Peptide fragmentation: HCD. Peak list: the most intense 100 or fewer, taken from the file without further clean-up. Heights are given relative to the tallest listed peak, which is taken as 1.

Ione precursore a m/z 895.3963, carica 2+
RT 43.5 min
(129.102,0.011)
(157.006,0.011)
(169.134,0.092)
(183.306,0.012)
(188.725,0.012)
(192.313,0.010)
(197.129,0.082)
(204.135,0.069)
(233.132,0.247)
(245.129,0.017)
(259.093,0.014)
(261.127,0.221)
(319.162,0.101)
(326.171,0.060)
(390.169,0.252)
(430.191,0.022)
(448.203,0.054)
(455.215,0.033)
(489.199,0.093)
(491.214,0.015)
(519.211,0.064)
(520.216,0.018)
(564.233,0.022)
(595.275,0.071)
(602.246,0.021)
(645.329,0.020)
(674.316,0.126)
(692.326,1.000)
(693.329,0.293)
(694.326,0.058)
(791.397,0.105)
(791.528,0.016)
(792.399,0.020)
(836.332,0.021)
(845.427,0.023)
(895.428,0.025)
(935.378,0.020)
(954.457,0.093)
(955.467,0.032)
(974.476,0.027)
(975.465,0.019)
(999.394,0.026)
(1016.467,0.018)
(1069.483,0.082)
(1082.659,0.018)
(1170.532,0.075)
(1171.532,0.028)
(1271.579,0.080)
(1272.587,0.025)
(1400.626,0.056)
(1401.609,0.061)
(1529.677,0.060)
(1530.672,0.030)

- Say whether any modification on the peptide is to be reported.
  Yes. Modification list: oxidation on M1.

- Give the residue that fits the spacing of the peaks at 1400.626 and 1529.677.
  The observed gap, 129.051, agrees with the residue mass of glutamate (E), 129.043.

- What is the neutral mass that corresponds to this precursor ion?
  M = (m/z − 1.00728) × 2 = 1788.778 Da.

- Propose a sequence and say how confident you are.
  M[Oxidation]LEETTDYVPFEDGK
Confidence: very high

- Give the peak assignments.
  204.135 y(2), 319.162 y(3), 448.203 y(4), 595.275 y(5), 692.326 y(6), 791.397 y(7), 954.457 y(8), 1069.483 y(9), 1170.532 y(10), 1271.579 y(11), 1400.626 y(12), 1529.677 y(13), 261.127 b(2), 390.169 b(3), 519.211 b(4), 836.332 b(7), 999.394 b(8), 129.102 y(1)-18, 430.191 y(4)-18, 674.316 y(6)-18, 197.129 b(2)-64, 326.171 b(3)-64, 455.215 b(4)-64, 602.246 b(5)-18, 233.132 a(2), 491.214 a(4), 245.129 internal-PF, 259.093 internal-EE, 489.199 internal-PFED, 520.216 b(4)+i, 693.329 y(6)+i, 694.326 y(6)+2i, 792.399 y(7)+i, 955.467 y(8)+i, 1171.532 y(10)+i, 1272.587 y(11)+i, 1530.672 y(13)+i

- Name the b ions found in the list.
  b2, b3, b4, b7 and b8.

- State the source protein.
  Galactoside-binding soluble lectin 13 (LGALS13, Q9UHV8), residues 73 to 87.